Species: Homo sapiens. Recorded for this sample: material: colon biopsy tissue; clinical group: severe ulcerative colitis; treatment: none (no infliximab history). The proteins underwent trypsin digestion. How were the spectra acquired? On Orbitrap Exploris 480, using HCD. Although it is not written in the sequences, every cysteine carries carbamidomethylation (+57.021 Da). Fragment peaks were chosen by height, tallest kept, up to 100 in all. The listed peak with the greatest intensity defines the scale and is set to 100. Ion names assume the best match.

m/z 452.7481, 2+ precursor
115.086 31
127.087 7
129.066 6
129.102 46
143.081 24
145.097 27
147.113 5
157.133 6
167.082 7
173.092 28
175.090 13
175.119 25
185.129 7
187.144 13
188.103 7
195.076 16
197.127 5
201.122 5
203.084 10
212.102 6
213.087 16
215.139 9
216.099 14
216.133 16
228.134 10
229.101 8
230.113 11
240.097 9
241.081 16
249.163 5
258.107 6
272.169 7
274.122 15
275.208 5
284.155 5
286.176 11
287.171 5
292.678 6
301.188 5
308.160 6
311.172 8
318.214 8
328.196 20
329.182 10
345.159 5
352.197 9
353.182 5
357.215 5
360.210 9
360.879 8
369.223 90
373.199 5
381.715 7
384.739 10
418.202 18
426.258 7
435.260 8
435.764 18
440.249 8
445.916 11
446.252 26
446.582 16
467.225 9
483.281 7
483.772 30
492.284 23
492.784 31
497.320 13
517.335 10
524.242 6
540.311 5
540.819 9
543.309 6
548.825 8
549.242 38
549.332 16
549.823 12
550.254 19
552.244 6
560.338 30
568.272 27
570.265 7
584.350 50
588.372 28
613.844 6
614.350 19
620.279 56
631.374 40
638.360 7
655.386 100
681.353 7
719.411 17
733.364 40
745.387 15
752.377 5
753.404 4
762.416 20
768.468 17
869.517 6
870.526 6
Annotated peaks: 129.102 y1-H2O, 631.374 y5, 115.086 a2, 560.338 y4, 143.081 b2, 762.416 y6, 614.350 y5-NH3, 274.122 b3, 745.387 y6-NH3, 318.214 y2, 381.715 y6++, 543.309 y4-NH3, 301.188 y2-NH3, 345.159 b4, 147.113 y1, 373.199 y6-NH3++
Sequence: AAMALEK(carb)K
Est. probability: 85%
Lower-ranked matches: other [15%]
Modified residues: carbamylation on K7 | Formula: C38H69N11O12S | Backbone bonds with an ion: 5 of 7 | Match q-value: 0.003 | Protein: Ferritin light chain (FTL, P02792) | Protein positions: 99-106 | Stretches of unproven order: L5-E6